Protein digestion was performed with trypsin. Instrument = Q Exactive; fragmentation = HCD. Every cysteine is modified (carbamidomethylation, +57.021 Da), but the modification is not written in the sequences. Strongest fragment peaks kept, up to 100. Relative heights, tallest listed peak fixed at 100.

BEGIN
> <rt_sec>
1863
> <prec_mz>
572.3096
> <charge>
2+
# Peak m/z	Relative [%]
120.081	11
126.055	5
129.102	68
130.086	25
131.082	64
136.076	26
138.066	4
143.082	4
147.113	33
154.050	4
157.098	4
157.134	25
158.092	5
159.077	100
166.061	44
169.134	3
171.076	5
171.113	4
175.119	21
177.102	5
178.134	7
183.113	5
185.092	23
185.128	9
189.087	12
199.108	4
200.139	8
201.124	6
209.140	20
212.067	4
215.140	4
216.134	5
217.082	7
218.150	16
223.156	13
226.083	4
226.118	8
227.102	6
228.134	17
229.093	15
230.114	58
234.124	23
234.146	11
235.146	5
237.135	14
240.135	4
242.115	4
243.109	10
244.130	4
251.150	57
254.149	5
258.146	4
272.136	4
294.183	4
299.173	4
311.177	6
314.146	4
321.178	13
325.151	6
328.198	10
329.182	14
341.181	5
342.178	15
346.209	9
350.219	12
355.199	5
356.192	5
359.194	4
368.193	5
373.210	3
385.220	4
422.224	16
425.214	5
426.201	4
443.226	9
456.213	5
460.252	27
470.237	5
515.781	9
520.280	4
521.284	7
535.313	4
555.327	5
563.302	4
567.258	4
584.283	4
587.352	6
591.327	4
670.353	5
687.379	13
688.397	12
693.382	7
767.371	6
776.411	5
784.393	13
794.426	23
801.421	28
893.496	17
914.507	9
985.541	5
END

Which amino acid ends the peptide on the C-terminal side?
Lysine (K).

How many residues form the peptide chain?
Number of residues: 11.

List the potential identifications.
1) SAALNNLNQAK | 0.99

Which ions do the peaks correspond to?
y1 (147.113); y2 (218.150); y3 (346.209); y4 (460.252); y6 (687.379); y7 (801.421); y8 (914.507); y9 (985.541); b2 (159.077); b3 (230.114); y1-H2O (129.102); y1-NH3 (130.086); y2-H2O (200.139); y2-NH3 (201.124); y3-H2O (328.198); y3-NH3 (329.182); y4-NH3 (443.226); y6-NH3 (670.353); y7-NH3 (784.393); y10-NH3++ (520.280); a2 (131.082); precursor-H2O++ (563.302); int. ALN (299.173); int. NQA (314.146); int. LNN (342.178); int. LNQ (356.192); int. NLNQ (470.237)
Likely also present: IHVTGTITSSK [z=2] - y2 (234.146); b2 (251.150); y3 (321.178); b3 (350.219); y4 (422.224); y5 (535.313); y7 (693.382); y8 (794.426); y9 (893.496)